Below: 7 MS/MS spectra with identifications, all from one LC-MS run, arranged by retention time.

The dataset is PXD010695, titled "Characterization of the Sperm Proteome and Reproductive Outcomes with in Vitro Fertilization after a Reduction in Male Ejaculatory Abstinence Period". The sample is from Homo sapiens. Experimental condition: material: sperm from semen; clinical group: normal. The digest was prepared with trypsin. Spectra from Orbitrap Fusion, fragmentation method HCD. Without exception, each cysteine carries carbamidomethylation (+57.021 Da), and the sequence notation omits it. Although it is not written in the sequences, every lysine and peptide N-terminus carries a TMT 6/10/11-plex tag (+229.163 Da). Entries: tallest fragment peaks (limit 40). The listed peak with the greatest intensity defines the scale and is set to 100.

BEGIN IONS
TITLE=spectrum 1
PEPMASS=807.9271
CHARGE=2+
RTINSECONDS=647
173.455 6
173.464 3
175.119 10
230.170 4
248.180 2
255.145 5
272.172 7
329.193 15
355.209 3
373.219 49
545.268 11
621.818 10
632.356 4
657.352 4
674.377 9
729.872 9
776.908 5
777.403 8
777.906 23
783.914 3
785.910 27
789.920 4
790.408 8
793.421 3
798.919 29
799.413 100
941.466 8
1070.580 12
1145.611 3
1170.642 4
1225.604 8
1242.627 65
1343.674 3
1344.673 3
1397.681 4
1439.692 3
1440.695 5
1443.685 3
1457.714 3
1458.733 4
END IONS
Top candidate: GSGSRPGIEGDTPR (high, 90%)
Fragment ions: 799.413 precursor-17(2+), 1242.627 b11, 373.219 y3, 798.919 precursor-18(2+), 1070.580 b9, 545.268 y5, 621.818 b11(2+), 175.119 y1, 674.377 b5, 941.466 y9, 1225.604 b11-17, 272.172 y2, 255.145 y2-17, 230.170 intact tag, 657.352 b5-17, 355.209 y3-18, 1344.673 b12 M+1, 1343.674 b12

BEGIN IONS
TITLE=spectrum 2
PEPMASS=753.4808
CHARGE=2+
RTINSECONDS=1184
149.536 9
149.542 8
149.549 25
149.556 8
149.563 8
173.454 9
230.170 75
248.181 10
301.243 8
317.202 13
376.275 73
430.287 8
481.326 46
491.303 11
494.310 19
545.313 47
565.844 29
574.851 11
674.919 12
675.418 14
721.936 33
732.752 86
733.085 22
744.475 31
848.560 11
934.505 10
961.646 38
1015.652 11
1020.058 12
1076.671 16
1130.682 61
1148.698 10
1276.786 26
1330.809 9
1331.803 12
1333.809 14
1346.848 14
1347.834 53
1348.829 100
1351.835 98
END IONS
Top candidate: SIDLKDK (very high, 98%)
Fragment ions: 230.170 intact tag, 376.275 y1, 1130.682 b6, 545.313 b3, 481.326 y4(2+), 961.646 y4, 744.475 precursor-18(2+), 565.844 b6(2+), 1076.671 y5, 317.202 b1, 848.560 y3, 1015.652 b5, 491.303 y2, 430.287 b2

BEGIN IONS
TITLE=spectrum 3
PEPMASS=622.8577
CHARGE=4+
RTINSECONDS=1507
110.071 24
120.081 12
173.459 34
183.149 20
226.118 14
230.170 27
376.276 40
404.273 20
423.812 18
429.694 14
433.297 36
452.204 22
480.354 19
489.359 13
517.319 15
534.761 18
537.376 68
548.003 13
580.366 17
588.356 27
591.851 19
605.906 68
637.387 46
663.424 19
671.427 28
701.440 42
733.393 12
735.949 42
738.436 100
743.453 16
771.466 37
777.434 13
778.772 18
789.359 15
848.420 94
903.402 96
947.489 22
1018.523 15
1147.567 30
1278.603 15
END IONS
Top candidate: TVSSEDVAEMHNILKK (very high, 98%)
Fragment ions: 848.420 b6, 605.906 y6(2+), 537.376 y5(2+), 735.949 y8(2+), 376.276 y1, 771.466 y9(2+), 1147.567 b9, 671.427 y7(2+), 230.170 intact tag, 110.071 H immonium, 947.489 b7, 404.273 y6(3+), 480.354 y4(2+), 423.812 y3(2+), 1018.523 b8, 517.319 b3, 1278.603 b10, 733.393 b5

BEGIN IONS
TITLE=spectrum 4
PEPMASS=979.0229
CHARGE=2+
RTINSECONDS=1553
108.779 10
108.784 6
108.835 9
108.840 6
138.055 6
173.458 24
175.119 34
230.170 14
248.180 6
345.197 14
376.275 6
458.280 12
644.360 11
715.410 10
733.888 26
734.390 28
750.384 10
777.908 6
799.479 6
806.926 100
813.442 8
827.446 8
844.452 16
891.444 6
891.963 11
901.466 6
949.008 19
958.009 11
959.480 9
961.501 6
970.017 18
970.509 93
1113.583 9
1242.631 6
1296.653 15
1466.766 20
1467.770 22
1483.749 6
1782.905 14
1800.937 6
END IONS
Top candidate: DIWPTRDEIQAVER (very high, 99%)
Fragment ions: 806.926 y13(2+), 970.509 precursor-17(2+), 175.119 y1, 970.017 precursor-18(2+), 844.452 y7, 1296.653 y11-17, 230.170 intact tag, 1782.905 b13, 345.197 b1, 458.280 b2, 644.360 b3, 891.963 b13(2+), 750.384 y12(2+), 715.410 y6, 1113.583 b7, 959.480 y8, 827.446 b12(2+), 777.908 b11(2+), 1242.631 b8

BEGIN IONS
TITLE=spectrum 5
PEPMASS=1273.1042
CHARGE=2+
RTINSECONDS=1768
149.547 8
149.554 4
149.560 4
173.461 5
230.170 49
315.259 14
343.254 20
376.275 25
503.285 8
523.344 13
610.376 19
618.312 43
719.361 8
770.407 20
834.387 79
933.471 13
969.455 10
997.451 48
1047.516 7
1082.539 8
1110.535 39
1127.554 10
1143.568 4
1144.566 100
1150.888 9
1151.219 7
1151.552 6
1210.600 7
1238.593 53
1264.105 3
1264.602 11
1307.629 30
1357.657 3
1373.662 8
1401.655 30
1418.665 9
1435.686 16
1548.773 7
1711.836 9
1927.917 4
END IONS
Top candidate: ICDTDYIQYPNYCSFK (high, 90%)
Fragment ions: 1144.566 y7, 834.387 b5, 1238.593 b8, 230.170 intact tag, 997.451 b6, 618.312 b3, 1110.535 b7, 1401.655 b9, 1307.629 y8, 376.275 y1, 343.254 b1, 770.407 y4, 610.376 y3, 1435.686 y9, 315.259 a1, 933.471 y5, 523.344 y2, 1264.602 precursor-17(2+), 969.455 a6, 1418.665 y9-17, 1711.836 y11, 1373.662 a9, 503.285 b2, 1082.539 a7, 719.361 b4, 1548.773 y10, 1210.600 a8, 1047.516 y6, 1927.917 y13, 1264.105 precursor-18(2+)

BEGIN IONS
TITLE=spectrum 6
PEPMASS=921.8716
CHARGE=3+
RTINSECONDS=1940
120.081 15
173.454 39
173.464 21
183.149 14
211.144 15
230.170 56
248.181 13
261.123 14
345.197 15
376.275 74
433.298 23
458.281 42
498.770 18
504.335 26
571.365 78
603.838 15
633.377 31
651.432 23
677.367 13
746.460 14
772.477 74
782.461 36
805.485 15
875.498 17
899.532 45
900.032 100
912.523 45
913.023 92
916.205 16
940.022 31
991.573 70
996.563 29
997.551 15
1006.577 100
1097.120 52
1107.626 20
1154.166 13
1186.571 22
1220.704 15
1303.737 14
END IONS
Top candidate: DLLPNPPKTWEEIPALDK (high, 90%)
Fragment ions: 571.365 b3, 376.275 y1, 772.477 y5, 991.573 y13(2+), 230.170 intact tag, 1097.120 y15(2+), 458.281 b2, 782.461 b5, 940.022 b12(2+), 996.563 b13(2+), 875.498 b11(2+), 345.197 b1

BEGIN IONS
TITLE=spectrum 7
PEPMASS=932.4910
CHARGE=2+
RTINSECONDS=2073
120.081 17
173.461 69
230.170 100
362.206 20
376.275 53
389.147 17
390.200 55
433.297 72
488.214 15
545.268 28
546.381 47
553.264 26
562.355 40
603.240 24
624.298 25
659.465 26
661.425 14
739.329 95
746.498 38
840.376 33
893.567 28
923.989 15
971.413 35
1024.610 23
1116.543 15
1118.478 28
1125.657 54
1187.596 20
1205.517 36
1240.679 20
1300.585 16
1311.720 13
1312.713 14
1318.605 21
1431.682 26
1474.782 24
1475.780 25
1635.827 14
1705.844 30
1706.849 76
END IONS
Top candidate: CYADTMFSLLGK (very high, 99%)
Fragment ions: 230.170 intact tag, 739.329 b4, 433.297 y2, 390.200 b1, 1125.657 y8, 376.275 y1, 546.381 y3, 746.498 y5, 1205.517 b8, 971.413 b6, 840.376 b5, 893.567 y6, 1118.478 b7, 553.264 b2, 659.465 y4, 1431.682 b10, 624.298 b3, 1475.780 y11 M+1, 1474.782 y11, 1024.610 y7, 1318.605 b9, 1240.679 y9, 362.206 a1, 120.081 F immonium, 1300.585 b9-18, 1312.713 y10 M+1, 1311.720 y10